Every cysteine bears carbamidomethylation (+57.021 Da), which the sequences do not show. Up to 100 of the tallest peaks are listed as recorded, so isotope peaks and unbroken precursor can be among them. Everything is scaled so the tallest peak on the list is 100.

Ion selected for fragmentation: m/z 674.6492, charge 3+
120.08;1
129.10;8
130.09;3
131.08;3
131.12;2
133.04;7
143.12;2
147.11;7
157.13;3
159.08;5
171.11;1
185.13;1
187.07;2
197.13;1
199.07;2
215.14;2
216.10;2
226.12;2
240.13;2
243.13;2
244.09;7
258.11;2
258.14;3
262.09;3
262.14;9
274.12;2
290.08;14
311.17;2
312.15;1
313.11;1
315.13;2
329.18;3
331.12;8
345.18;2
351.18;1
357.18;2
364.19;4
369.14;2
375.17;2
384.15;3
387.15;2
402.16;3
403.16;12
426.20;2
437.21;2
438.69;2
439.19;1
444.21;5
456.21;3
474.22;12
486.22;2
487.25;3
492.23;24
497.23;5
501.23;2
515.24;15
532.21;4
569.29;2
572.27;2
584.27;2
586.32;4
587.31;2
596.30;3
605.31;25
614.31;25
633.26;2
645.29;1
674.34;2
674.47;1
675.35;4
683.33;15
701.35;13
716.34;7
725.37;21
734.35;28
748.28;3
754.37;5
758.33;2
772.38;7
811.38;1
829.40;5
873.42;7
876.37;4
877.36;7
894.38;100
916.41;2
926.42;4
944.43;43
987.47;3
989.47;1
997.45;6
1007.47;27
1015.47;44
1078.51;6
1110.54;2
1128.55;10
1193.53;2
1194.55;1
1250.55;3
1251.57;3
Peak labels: 129.10 -> y1-18 | 130.09 -> y1-17 | 131.08 -> int(SA-28) | 133.04 -> imm(C(cam)) | 143.12 -> int(AV-28) | 147.11 -> y1 | 157.13 -> int(AL-28) | 159.08 -> int(SA) | 171.11 -> int(AV) | 185.13 -> int(AL) | 187.07 -> int(EG) | 215.14 -> int(EI-28) | 216.10 -> int(SAG) | 240.13 -> b2-18 | 243.13 -> int(EI) | 244.09 -> int(AGD) | 258.11 -> int(GEA) | 258.14 -> b2 | 262.09 -> int(CE-28) | 262.14 -> y2 | 274.12 -> int(LC) | 290.08 -> int(CE) | 315.13 -> int(AGDA) | 329.18 -> int(AVSA) | 331.12 -> int(SAGD) | 345.18 -> y3-18 | 351.18 -> b7^2 | 357.18 -> int(GEAV) | 387.15 -> int(EGEA) | 403.16 -> int(LCE) | 426.20 -> b4-18 | 438.69 -> y7-18^2 | 439.19 -> y7-17^2 | 444.21 -> b4 | 474.22 -> y4-18 | 487.25 -> a5 | 492.23 -> y4 | 497.23 -> b5-18 | 515.24 -> b5 | 532.21 -> int(CEIE) | 586.32 -> a6 | 587.31 -> y5-18 | 596.30 -> b6-18 | 605.31 -> y5 | 614.31 -> b6 | 683.33 -> b7-18 | 701.35 -> b7 | 716.34 -> y6-18 | 734.35 -> y6 | 754.37 -> b8-18 | 772.38 -> b8 | 829.40 -> b9 | 876.37 -> y7-18 | 877.36 -> y7-17 | 894.38 -> y7 | 926.42 -> b10-18 | 944.43 -> b10 | 987.47 -> a11 | 997.45 -> b11-18 | 1007.47 -> y8 | 1015.47 -> b11 | 1078.51 -> y9 | 1110.54 -> b12-18 | 1128.55 -> b12 | 1193.53 -> y10 | 1250.55 -> y11
Possible identities:
1. KEGEAVSAGDALCEIETDK - 99%
Precursor error: -0.1 ppm
Bonds covered: 15 of 18
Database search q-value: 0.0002
Order not shown by the fragments: K1-E2, G3-E4, E16-T17

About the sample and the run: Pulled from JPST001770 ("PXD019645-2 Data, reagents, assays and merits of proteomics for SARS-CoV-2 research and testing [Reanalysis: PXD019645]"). Cleaved with trypsin. The measurements were made on Orbitrap Fusion Lumos.